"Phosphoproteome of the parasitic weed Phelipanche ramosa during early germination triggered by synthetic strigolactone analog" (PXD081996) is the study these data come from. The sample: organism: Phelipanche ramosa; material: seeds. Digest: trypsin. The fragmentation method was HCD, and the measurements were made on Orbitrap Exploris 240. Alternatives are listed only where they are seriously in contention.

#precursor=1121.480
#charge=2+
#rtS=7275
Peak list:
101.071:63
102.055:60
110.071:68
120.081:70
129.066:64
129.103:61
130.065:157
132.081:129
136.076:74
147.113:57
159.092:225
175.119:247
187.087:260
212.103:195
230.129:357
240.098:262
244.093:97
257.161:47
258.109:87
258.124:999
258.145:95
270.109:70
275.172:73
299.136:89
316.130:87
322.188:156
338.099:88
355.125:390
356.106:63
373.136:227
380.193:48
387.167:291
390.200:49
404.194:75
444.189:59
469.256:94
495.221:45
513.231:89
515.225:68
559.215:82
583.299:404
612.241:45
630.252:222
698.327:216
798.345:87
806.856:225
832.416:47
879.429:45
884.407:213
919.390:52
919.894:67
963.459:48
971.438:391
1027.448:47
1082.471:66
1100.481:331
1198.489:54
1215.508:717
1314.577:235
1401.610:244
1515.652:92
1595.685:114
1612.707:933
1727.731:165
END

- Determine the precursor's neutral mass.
  A neutral mass of 2240.945 Da follows from (m/z − 1.00728) × 2.

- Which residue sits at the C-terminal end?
  It is arginine (R).

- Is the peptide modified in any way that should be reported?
  No, none.

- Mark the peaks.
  [(175.119, "y1+ +R"), (322.188, "y2+ +F"), (469.256, "y3+ +F"), (583.299, "y4+ +N"), (698.327, "y5+ +D"), (884.407, "y6+ +W"), (971.438, "y7+ +S"), (1100.481, "y8+ +E"), (1215.508, "y9+ +D"), (1314.577, "y10+ +V"), (1401.610, "y11+ +S"), (1515.652, "y12+ +N"), (1612.707, "y13+ +P"), (806.856, "y13++"), (1727.731, "y14+ +D"), (258.124, "b2+ +AW"), (387.167, "b3+ +E"), (515.225, "b4+ +Q"), (630.252, "b5+ +D"), (1027.448, "b9+"), (1082.471, "y8-H2O+"), (1198.489, "y9-NH3+"), (1595.685, "y13-NH3+"), (798.345, "y13-NH3++"), (919.390, "y15-H2O++"), (919.894, "y15-NH3++"), (612.241, "b5-H2O+"), (230.129, "a2+"), (212.103, "int PN"), (240.098, "int EQ-H2O"), (244.093, "int QD"), (258.109, "int EQ"), (299.136, "int PNS"), (316.130, "int WE"), (355.125, "int EQD-H2O"), (373.136, "int EQD"), (444.189, "int WEQ"), (513.231, "int PNSVD"), (559.215, "int WEQD"), (101.071, "imm Q"), (102.055, "imm E"), (120.081, "imm F"), (159.092, "imm W")]

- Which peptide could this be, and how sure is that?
  AWEQDPNSVDESWDNFFR
ID confidence: 99%

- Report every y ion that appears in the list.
  y1, y2, y3, y4, y5, y6, y7, y8, y9, y10, y11, y12, y13 and y14.

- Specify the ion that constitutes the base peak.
  m/z 258.124 = b2+; the first 2 residues (AW), charge 1+.

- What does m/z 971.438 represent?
  Peak m/z 971.438 -> y7+: the last 7 residues (SWDNFFR), charge 1+.

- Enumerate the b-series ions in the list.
  b2, b3, b4, b5 and b9.